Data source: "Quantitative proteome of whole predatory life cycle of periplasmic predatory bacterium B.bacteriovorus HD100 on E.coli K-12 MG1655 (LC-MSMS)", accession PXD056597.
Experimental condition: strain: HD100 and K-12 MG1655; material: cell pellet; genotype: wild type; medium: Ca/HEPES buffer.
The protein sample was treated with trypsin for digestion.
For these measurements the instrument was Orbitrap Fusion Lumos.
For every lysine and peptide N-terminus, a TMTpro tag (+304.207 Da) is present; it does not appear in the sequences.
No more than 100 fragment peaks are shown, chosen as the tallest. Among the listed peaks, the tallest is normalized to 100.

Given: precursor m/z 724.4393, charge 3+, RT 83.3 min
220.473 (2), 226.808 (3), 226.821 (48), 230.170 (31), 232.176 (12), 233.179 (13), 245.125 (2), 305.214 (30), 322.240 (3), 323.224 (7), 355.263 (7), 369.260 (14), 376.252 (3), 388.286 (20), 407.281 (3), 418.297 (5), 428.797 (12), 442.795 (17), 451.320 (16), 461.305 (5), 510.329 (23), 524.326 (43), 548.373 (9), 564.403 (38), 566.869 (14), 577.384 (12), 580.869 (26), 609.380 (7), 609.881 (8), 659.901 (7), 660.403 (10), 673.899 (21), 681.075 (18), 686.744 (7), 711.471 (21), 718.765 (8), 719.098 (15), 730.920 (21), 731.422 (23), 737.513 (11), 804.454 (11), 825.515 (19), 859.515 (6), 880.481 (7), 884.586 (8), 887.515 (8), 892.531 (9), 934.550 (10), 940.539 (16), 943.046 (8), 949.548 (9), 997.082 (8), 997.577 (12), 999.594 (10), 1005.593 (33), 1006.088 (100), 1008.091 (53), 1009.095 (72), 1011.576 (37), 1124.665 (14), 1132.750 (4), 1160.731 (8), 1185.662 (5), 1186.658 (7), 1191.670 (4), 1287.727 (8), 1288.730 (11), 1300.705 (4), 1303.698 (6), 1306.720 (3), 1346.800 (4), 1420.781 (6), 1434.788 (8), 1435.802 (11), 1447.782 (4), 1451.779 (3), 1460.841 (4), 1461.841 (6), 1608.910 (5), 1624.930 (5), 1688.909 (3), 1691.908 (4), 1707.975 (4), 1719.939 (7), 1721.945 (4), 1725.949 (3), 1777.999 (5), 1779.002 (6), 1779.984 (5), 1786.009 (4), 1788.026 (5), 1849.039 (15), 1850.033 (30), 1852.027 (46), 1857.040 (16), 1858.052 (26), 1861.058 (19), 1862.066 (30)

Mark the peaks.
305.21 (intact tag) | 369.26 (b1++) | 442.80 (b2++) | 524.33 (b3++) | 564.40 (y2+) | 580.87 (b4++) | 609.38 (b5++) | 609.88 (b5++ isotope) | 673.90 (b6++) | 711.47 (y3+) | 718.77 (prec-NH3+++) | 719.10 (prec-NH3+++ isotope) | 730.92 (b7++) | 731.42 (b7++ isotope) | 737.51 (b1+) | 804.45 (b8++) | 825.52 (y4+) | 884.59 (b2+) | 1011.58 (y6+) | 1124.67 (y7+) | 1160.73 (b4+) | 1287.73 (y8+) | 1288.73 (y8+ isotope) | 1346.80 (b6+) | 1434.79 (y9+) | 1435.80 (y9+ isotope) | 1460.84 (b7+) | 1461.84 (b7+ isotope)

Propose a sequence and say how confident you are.
* KFYLGENFKL (very strong)

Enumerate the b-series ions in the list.
b1, b2, b3, b4, b5, b6, b7 and b8.

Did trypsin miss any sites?
Missed cleavages: 2; C-terminal to K1 and K9.

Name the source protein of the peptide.
ABC-type nitrate transporter, ATPase component (nrtD, Q6MPL0), residues 231 to 240.